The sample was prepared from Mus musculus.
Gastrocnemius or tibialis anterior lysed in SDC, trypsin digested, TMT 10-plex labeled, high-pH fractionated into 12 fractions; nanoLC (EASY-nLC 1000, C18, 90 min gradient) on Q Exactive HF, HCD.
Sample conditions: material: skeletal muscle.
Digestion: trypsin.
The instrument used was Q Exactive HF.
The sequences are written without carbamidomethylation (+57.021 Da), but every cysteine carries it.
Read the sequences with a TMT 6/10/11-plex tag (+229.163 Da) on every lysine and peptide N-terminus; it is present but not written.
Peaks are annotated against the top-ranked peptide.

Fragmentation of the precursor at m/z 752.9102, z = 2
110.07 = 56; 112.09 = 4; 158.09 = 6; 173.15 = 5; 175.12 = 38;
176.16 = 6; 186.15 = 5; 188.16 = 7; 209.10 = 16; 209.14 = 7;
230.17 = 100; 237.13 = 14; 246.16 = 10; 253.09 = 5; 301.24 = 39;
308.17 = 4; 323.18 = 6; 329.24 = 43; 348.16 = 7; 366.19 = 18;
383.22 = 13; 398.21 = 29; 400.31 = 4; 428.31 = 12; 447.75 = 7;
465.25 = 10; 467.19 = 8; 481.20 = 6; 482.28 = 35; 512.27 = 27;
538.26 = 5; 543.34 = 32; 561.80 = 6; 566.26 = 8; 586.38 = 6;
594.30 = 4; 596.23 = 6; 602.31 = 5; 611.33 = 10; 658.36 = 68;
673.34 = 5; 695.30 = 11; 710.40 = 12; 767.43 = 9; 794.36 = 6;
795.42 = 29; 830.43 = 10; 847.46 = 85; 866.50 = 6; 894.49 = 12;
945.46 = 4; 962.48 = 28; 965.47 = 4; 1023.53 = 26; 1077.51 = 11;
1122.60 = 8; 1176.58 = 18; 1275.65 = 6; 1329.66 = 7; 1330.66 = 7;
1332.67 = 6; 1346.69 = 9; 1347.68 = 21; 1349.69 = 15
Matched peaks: y1 +R = 175.12 | y2 +A = 246.16 | y3 +H = 383.22 | y4 +V = 482.28 | y5 +E = 611.33 | y6 +V = 710.40 | y7 +H = 847.46 | y8 +D = 962.48 | y9 +D = 1077.51 | y10 +V = 1176.58 | b1 +V = 329.24 | b2 +V = 428.31 | b3 +D = 543.34 | b4 +D = 658.36 | b5 +H = 795.42 | b5++ = 398.21 | b6 +V = 894.49 | b6++ = 447.75 | b7 +E = 1023.53 | b7++ = 512.27 | b8 +V = 1122.60 | b8++ = 561.80 | y1-NH3 = 158.09 | y3-NH3 = 366.19 | y5-NH3 = 594.30 | y7-NH3 = 830.43 | y8-NH3 = 945.46 | a1 = 301.24 | a2 = 400.31 | a5 = 767.43 | a6 = 866.50 | HA internal = 209.10 | HV-CO internal = 209.14 | HV internal = 237.13 | DH internal = 253.09 | VHA internal = 308.17 | HVEV internal = 465.25 | VDDH internal = 467.19 | DHVE internal = 481.20 | immonium H = 110.07 | immonium R-NH3 = 112.09 | tag ion = 230.17
Sequence: VVDDHVEVHAR
P(correct): 0.99
Modifications: only the fixed ones | Molecular formula: C62[13C]4H106N19[15N]O20 | Calculated monoisotopic mass: 1503.7997 Da | Matched intensity: 85% | Bonds covered: 10 of 10 | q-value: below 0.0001 | Species: Mus musculus